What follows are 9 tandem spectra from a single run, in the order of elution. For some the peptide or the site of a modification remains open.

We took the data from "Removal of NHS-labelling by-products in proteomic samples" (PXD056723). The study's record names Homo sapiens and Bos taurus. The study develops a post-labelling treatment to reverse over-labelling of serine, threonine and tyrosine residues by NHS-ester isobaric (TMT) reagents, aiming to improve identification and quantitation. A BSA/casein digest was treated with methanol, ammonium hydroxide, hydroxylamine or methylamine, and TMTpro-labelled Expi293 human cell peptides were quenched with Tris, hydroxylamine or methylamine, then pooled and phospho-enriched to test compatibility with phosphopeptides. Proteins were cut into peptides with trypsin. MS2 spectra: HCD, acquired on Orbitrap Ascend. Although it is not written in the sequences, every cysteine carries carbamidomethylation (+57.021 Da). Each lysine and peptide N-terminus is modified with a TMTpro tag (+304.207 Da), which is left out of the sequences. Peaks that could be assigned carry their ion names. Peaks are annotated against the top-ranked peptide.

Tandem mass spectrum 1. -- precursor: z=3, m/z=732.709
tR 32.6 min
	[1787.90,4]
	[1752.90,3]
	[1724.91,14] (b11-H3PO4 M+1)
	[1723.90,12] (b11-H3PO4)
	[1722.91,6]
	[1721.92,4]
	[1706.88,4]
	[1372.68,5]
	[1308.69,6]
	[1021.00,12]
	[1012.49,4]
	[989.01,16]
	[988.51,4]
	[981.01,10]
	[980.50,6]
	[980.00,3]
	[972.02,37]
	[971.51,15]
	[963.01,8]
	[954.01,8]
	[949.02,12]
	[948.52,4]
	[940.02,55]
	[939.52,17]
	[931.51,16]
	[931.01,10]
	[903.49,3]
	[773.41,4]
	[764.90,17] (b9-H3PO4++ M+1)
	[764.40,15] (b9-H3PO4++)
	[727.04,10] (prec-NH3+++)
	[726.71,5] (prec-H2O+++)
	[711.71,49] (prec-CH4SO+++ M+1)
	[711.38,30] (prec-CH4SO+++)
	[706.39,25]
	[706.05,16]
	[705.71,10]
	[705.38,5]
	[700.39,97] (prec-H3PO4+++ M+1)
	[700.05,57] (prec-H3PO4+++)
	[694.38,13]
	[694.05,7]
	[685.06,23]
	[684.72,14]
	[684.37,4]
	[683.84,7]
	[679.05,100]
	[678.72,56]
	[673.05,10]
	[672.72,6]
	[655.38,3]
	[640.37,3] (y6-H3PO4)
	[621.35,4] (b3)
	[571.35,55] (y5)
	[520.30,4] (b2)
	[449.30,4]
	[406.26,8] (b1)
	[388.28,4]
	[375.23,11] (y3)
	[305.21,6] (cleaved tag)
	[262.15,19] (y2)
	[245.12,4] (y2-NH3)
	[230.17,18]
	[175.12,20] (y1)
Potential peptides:
1) TNTM[Oxidation]NGSKS[Phospho]PVISR (95%)
Modified residues: oxidation on M4 and phosphorylation on S9
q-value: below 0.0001

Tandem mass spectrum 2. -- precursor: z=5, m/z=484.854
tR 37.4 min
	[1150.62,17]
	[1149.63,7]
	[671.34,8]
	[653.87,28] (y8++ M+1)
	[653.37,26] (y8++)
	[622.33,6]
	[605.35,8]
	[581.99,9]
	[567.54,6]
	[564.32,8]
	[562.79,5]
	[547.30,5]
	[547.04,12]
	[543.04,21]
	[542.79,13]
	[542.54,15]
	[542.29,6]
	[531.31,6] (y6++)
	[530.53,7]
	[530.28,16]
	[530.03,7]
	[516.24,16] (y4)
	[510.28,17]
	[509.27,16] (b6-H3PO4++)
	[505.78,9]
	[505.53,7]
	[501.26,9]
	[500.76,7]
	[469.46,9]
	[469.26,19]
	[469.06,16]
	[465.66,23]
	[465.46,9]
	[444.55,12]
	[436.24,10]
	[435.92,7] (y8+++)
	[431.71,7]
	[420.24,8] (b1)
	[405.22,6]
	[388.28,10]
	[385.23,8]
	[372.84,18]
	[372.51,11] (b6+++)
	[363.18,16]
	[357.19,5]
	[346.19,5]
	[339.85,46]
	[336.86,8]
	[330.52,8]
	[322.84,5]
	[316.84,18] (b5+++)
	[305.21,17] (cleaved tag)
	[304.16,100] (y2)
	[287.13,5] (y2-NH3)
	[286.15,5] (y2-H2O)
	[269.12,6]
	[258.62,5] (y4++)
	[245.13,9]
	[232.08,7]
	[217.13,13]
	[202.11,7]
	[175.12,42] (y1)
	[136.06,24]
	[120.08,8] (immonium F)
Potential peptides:
1) DRESRS[Phospho]PFLKPDER (90%)
2) DRES[Phospho]RSPFLKPDER (5%)
These differ only in where the modification sits.
Modified residues: phosphorylation on S6
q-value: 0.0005

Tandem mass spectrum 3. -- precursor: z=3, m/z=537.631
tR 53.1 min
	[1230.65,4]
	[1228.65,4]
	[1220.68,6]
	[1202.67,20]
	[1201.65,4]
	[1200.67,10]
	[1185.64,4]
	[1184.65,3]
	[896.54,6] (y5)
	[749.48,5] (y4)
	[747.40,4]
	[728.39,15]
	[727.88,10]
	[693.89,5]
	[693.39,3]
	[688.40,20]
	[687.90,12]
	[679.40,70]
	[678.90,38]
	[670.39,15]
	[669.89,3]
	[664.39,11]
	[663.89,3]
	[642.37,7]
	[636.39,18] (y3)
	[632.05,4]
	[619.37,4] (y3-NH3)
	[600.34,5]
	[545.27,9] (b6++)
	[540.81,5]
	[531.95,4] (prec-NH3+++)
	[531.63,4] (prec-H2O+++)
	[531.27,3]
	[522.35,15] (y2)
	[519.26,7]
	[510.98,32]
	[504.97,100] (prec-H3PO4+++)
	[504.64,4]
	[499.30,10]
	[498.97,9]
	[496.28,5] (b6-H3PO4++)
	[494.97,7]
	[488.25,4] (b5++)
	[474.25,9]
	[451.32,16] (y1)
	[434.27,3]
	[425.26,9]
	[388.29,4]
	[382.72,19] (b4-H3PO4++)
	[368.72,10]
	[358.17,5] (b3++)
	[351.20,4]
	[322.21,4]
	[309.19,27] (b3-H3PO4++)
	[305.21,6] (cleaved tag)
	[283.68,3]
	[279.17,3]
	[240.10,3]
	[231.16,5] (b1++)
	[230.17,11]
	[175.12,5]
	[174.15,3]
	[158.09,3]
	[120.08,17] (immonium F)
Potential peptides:
1) RSS[Phospho]FLNAK (75%)
2) RS[Phospho]SFLNAK (20%)
These differ only in where the modification sits.

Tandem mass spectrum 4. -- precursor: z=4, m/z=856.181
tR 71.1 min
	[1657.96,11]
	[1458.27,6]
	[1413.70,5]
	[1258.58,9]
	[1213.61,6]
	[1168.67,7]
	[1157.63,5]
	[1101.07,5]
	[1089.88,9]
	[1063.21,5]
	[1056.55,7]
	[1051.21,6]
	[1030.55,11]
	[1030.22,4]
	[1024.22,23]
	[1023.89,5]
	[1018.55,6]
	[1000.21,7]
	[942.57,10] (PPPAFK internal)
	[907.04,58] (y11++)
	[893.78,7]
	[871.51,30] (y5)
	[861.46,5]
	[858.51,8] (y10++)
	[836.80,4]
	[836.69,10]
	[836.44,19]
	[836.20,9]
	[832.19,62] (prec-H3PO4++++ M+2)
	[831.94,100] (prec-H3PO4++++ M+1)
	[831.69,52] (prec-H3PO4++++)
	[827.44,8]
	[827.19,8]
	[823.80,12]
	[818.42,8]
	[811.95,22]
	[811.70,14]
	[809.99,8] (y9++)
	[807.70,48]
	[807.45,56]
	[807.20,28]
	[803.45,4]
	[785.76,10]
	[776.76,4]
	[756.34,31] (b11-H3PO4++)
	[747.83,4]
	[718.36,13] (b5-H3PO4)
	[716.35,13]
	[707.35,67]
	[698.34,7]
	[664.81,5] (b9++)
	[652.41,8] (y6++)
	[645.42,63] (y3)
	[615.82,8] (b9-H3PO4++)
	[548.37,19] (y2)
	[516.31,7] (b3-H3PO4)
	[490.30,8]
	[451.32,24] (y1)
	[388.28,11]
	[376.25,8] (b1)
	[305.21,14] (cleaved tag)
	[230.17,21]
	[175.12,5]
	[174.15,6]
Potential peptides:
1) AAS[Phospho]SDQLRDNS[Phospho]PPPAFKPEPPK (75%)
2) AASS[Phospho]DQLRDNS[Phospho]PPPAFKPEPPK (25%)
These differ only in where the modification sits.
Species: Homo sapiens

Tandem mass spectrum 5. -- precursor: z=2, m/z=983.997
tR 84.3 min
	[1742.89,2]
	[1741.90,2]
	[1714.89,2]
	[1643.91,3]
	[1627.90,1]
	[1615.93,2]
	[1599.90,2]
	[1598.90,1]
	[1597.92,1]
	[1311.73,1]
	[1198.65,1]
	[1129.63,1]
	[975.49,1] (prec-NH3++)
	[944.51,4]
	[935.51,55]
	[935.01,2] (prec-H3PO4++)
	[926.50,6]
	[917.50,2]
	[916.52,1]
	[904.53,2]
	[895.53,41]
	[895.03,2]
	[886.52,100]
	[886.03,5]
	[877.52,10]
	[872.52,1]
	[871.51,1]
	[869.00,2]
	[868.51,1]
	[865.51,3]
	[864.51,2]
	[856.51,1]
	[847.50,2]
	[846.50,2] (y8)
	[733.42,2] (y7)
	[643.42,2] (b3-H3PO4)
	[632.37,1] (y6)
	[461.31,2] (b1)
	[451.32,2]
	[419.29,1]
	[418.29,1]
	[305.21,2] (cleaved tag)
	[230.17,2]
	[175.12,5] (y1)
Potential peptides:
1) RLS[Phospho]NVS[Phospho]LTGVSTIR (90%)
Modified residues: phosphorylation on S3 and phosphorylation on S6
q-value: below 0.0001
Species: Homo sapiens

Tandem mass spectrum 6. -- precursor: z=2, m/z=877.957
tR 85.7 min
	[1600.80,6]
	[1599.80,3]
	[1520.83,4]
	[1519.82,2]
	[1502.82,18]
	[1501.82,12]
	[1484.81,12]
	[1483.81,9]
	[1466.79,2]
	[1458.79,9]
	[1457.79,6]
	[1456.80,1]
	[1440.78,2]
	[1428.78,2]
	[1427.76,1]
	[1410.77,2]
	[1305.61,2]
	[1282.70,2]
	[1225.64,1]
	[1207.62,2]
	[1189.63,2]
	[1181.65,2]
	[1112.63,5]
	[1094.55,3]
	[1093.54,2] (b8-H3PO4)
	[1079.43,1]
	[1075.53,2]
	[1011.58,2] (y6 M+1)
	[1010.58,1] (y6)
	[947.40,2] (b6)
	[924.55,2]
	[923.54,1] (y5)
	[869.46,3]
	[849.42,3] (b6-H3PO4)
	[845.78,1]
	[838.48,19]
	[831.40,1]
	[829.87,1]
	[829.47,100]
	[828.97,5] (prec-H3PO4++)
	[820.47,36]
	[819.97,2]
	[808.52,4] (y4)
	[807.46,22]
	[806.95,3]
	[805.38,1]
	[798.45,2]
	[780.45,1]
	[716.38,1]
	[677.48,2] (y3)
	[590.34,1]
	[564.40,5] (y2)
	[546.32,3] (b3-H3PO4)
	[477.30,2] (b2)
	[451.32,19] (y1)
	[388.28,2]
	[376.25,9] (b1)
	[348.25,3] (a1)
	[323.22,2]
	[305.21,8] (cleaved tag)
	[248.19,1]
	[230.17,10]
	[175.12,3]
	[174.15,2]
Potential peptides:
1) ATS[Phospho]TSDMLLK (80%)
2) ATST[Phospho]SDMLLK (15%)
These differ only in where the modification sits.

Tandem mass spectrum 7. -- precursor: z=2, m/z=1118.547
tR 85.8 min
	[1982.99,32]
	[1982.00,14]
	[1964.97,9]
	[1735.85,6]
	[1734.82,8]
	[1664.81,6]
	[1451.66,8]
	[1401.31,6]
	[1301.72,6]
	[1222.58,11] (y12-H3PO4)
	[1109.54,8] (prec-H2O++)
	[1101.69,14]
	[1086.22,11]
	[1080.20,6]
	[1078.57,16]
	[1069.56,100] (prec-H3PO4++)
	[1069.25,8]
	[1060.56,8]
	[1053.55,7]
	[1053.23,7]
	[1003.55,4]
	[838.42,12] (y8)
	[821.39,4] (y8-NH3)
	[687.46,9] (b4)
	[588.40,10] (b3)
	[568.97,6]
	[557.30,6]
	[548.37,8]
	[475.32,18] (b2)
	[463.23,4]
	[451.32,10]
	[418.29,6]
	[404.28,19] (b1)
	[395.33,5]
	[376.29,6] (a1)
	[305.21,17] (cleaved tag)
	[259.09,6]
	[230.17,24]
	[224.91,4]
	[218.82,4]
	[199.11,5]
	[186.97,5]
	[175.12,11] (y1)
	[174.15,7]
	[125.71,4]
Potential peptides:
1) VALVNDSLS[Phospho]DVTSTTSSR (65%)
2) VALVNDS[Phospho]LSDVTSTTSSR (20%)
These differ only in where the modification sits.
Species: Homo sapiens

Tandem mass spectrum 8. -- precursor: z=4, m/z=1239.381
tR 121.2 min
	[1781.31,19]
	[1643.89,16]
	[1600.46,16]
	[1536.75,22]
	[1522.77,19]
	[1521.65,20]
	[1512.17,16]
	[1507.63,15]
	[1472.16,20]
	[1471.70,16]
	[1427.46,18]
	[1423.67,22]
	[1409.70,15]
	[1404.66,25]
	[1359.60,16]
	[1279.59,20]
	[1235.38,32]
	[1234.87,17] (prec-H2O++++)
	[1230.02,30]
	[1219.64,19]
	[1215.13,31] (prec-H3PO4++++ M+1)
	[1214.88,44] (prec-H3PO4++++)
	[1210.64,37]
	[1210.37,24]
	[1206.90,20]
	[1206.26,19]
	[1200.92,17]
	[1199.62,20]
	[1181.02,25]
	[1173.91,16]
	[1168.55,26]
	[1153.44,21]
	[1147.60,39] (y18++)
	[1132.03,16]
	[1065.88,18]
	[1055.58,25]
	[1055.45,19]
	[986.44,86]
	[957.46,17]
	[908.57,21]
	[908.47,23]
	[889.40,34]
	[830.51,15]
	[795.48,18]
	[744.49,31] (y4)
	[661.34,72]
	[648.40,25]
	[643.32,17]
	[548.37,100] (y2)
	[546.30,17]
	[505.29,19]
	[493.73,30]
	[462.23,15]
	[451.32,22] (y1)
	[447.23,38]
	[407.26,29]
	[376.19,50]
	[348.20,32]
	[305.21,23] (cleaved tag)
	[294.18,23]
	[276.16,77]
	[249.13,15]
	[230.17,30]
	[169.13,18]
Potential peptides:
1) SVVS[Phospho]DLEADDVKGSVPLSSSPPATHFPDETEITNPVPK (30%)
2) SVVSDLEADDVKGSVPLSSS[Phospho]PPATHFPDETEITNPVPK (15%)
3) S[Phospho]VVSDLEADDVKGSVPLSSSPPATHFPDETEITNPVPK (5%)
4) none of these (50%)
These differ only in where the modification sits.

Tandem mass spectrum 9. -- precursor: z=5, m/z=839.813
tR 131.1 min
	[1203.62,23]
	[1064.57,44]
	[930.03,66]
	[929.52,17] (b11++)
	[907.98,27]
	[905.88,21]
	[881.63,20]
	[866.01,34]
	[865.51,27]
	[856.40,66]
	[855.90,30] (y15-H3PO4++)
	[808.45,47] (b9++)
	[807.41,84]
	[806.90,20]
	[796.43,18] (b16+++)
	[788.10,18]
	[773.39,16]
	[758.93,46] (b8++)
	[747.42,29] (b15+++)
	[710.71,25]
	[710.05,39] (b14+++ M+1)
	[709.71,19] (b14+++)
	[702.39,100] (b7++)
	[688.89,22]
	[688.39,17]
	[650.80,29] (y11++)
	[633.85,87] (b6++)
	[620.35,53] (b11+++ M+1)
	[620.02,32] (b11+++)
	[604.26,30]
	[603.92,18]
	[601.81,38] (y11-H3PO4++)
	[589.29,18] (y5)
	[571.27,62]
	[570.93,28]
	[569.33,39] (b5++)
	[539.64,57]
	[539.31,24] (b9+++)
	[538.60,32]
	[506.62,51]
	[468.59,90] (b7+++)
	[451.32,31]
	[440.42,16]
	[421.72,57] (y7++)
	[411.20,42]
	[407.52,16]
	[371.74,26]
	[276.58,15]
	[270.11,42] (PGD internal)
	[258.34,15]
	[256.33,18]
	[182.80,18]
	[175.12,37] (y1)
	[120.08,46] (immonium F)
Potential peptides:
1) GIKDDEHIVLEPGDLFPPFS[Phospho]PPPS[Phospho]PRGEVER (90%)
Modified residues: phosphorylation on S20 and phosphorylation on S24
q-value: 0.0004
Species: Homo sapiens